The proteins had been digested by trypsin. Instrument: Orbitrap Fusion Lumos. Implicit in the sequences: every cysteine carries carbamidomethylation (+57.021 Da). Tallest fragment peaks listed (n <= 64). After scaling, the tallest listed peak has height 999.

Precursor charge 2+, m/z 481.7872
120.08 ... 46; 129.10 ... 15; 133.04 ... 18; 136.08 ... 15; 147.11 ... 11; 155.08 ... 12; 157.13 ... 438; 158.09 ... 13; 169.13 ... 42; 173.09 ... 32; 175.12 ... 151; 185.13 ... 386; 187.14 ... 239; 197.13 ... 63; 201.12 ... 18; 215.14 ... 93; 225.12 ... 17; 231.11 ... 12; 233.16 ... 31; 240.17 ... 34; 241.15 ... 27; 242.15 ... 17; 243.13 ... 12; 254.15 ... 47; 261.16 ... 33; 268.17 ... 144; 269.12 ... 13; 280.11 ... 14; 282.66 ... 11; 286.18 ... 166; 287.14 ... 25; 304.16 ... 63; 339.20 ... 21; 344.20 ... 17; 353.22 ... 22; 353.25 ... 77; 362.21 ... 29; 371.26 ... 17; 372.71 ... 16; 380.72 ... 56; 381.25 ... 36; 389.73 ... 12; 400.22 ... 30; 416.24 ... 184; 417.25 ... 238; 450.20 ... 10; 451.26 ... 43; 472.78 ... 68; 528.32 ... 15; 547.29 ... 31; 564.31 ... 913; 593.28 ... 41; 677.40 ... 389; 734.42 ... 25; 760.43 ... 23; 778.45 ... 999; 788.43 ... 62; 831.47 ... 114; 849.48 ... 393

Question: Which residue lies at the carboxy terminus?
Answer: The residue is arginine (R).

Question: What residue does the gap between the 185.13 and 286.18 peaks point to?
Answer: Peak-to-peak difference 101.05; matches threonine (T), residue mass 101.05.

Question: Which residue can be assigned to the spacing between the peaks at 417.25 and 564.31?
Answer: Here the gap is 147.06, a match for phenylalanine (F) with its residue mass of 147.07.

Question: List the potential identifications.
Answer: LATLFLER (99%)

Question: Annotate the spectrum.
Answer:
  120.08 imm(F)
  155.08 AT-H2O internal
  157.13 a2+
  158.09 y1-NH3+
  173.09 AT internal
  175.12 y1+
  185.13 b2+
  187.14 TL-CO internal
  197.13 TL-H2O internal
  215.14 TL internal
  225.12 LE-H2O internal
  233.16 LF-CO internal
  243.13 LE internal
  261.16 LF internal
  268.17 b3-H2O+
  282.66 y4++
  286.18 b3+
  287.14 y2-NH3+
  304.16 y2+
  339.20 y5++
  344.20 TLF-H2O internal
  362.21 TLF internal
  380.72 y6-H2O++
  381.25 b4-H2O+
  389.73 y6++
  400.22 y3-NH3+
  416.24 y7-H2O++
  417.25 y3+
  472.78 parent-H2O++
  528.32 b5-H2O+
  547.29 y4-NH3+
  564.31 y4+
  677.40 y5+
  760.43 y6-H2O+
  778.45 y6+
  831.47 y7-H2O+
  849.48 y7+